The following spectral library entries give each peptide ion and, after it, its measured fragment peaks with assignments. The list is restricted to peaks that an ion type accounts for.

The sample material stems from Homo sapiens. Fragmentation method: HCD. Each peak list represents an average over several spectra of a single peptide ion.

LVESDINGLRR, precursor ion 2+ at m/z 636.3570
mass=102.055;height=2.91 immonium E
mass=112.087;height=7.28 immonium R-NH3
mass=157.109;height=1.69 y1-H2O
mass=158.093;height=1.95 y1-NH3
mass=175.119;height=45.45 y1
mass=185.165;height=72.02 a2
mass=201.124;height=4.88 internal-VE-CO
mass=213.160;height=38.33 b2
mass=229.118;height=5.23 internal-VE
mass=308.188;height=2.28 y5++
mass=314.099;height=3.40 internal-ESD-H2O
mass=331.220;height=1.64 y2
mass=332.109;height=4.98 internal-ESD
mass=342.203;height=7.91 b3
mass=364.730;height=100.00 y6++
mass=422.244;height=5.04 y7++
mass=465.760;height=42.92 y8++
mass=484.299;height=7.06 y4-NH3
mass=501.326;height=5.68 y4
mass=521.276;height=3.27 y9-H2O++
mass=526.251;height=2.65 b5-H2O
mass=530.281;height=20.38 y9++
mass=544.262;height=9.63 b5
mass=579.816;height=16.64 y10++
mass=598.343;height=15.87 y5-NH3
mass=615.369;height=6.37 y5
mass=627.352;height=22.16 p-H2O++
mass=627.850;height=31.01 p-NH3++
mass=711.427;height=8.54 y6-NH3
mass=728.453;height=12.24 y6
mass=826.455;height=6.87 y7-NH3
mass=843.480;height=2.58 y7
mass=913.486;height=17.68 y8-NH3
mass=930.512;height=7.34 y8
mass=1041.544;height=2.69 y9-H2O
mass=1042.529;height=32.34 y9-NH3
mass=1059.555;height=11.68 y9
mass=1097.595;height=13.70 b10
mass=1141.596;height=4.69 y10-NH3
How sure: 0.99

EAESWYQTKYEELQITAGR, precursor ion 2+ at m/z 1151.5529
mass=136.076;height=26.07 immonium Y
mass=175.119;height=18.48 y1
mass=292.129;height=6.20 internal-YQ
mass=303.177;height=8.67 y3
mass=404.226;height=36.77 y4
mass=517.308;height=16.20 y5
mass=645.369;height=18.99 y6
mass=758.453;height=8.80 y7
mass=887.493;height=9.11 y8
mass=1016.542;height=33.59 y9
mass=1017.532;height=7.62 y9 isotope
mass=1179.602;height=100.00 y10
mass=1307.684;height=32.15 y11
mass=1408.737;height=34.50 y12
How sure: 0.99